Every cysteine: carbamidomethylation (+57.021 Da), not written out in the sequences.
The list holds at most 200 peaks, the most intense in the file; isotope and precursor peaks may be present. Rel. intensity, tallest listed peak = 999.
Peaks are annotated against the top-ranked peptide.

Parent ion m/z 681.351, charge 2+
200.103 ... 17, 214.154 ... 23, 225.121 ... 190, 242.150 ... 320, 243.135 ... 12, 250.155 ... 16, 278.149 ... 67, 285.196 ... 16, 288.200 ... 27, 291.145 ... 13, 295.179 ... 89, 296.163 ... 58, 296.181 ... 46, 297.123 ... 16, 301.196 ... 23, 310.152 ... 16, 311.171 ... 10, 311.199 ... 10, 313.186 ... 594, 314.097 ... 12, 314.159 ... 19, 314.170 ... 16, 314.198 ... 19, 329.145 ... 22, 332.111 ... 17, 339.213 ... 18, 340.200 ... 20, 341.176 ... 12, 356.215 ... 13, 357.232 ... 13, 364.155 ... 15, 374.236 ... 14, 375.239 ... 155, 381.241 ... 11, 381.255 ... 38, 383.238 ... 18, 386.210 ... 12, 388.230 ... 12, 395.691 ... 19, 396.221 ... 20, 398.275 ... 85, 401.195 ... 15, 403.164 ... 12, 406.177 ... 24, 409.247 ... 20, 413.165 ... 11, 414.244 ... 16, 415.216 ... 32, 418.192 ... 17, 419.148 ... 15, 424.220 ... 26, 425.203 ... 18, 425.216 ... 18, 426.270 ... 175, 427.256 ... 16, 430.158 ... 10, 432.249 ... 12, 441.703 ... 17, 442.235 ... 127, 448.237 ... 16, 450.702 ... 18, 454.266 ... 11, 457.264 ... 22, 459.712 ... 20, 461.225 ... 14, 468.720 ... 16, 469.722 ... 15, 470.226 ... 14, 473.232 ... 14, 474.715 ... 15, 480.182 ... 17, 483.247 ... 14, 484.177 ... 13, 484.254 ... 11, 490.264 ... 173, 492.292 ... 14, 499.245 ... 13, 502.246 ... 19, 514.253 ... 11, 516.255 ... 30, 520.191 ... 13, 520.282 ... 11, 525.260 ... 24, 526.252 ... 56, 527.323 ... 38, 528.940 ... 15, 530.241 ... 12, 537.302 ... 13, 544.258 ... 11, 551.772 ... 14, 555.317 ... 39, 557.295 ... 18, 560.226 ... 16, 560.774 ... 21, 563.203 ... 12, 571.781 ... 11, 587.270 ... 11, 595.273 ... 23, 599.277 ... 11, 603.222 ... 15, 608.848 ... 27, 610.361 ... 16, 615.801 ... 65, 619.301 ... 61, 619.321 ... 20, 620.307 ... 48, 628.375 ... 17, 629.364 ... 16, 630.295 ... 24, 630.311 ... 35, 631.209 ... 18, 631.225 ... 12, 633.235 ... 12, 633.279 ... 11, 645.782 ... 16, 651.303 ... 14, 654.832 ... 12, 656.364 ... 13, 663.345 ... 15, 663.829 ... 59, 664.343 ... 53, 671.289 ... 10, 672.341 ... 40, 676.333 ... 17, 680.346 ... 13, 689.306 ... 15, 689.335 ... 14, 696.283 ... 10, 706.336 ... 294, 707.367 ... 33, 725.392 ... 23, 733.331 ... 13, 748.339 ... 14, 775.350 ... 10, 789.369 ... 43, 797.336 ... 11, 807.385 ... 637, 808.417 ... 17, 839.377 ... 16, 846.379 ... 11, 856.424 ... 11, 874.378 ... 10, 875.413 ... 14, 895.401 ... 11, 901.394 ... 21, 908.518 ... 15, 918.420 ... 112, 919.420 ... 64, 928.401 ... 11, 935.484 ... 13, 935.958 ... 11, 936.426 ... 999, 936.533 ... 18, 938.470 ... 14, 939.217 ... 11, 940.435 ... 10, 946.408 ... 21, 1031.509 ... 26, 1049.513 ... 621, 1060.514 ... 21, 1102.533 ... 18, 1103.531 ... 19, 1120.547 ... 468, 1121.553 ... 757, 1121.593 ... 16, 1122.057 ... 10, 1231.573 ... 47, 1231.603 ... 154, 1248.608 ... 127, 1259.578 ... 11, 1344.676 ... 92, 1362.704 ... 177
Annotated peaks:
288.200 y2 +LR
375.239 y3 +S
490.264 y4 +D
619.301 y5 +E
706.336 y6 +S
807.385 y7 +T
936.426 y8 +E
468.720 y8^2+
1049.513 y9 +I
525.260 y9^2+
1120.547 y10 +A
560.774 y10^2+
1248.608 y11 +Q
242.150 b2 +LQ
313.186 b3 +A
426.270 b4 +I
555.317 b5 +E
656.364 b6 +T
473.232 y4-NH3
689.306 y6-NH3
789.369 y7-H2O
918.420 y8-H2O
459.712 y8-H2O^2+
1031.509 y9-H2O
516.255 y9-H2O^2+
1102.533 y10-H2O
1103.531 y10-NH3
551.772 y10-H2O^2+
1231.573 y11-NH3
615.801 y11-H2O^2+
225.121 b2-NH3
295.179 b3-H2O
296.163 b3-NH3
409.247 b4-NH3
537.302 b5-H2O
725.392 b7-H2O
214.154 a2
285.196 a3
398.275 a4
527.323 a5
672.341 precursor-H2O^2+
200.103 int(QA)
243.135 int(IE)
314.097 int(SED-H2O)
314.170 int(AIE)
332.111 int(SED)
415.216 int(AIET)
620.307 y5 13C
919.420 y8-H2O 13C
ID: LQAIETSEDSLR 0.99
PTMs: none
Elemental formula: C56H96N16O23
Monoisotopic mass: 1360.6834 Da
Share of listed intensity explained: 64%
Bond coverage: 10 of 11
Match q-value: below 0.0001
Protein's organism: Caulobacter vibrioides

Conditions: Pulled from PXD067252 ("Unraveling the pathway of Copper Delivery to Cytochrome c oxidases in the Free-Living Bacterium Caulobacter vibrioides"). Material from Caulobacter vibrioides NA1000 was analysed. Digestion: trypsin. The mass spectrometer was timsTOF Pro.